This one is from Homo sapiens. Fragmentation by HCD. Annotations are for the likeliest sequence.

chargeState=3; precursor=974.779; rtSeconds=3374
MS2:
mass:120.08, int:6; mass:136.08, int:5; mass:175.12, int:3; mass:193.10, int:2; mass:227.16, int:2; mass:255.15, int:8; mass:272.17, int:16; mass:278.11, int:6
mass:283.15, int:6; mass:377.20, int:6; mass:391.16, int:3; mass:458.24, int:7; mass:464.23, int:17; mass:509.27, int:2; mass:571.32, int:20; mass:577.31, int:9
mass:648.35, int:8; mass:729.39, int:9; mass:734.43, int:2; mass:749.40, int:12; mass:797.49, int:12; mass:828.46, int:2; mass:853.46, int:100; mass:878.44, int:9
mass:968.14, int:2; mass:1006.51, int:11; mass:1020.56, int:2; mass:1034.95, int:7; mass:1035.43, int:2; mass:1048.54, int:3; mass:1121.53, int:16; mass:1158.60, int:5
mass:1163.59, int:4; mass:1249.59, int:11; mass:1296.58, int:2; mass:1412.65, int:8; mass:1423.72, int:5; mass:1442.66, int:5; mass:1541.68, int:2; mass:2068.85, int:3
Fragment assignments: 175.12 is y1 +R, 377.20 is y3 +AM, 464.23 is y4 +S, 577.31 is y5 +L, 648.35 is y6 +A, 749.40 is y7 +T, 878.44 is y8 +E, 1121.53 is y10 +DQ, 1249.59 is y11 +Q, 1412.65 is y12 +Y, 1541.68 is y13 +E, 2068.85 is y17, 1034.95 is y17 2+, 278.11 is int(GYG), 120.08 is imm. F, 136.08 is imm. Y
ID: RETGKPKGYGFC(+57.02)EYQDQETALSAMR (90%)
Chemical formula: C124H192N36O42S2
Theoretical neutral mass: 2921.3436 Da
Explained intensity: 36%
Stretches of unproven order: R1-G8, Y9-C12, D16-Q17, A23-M24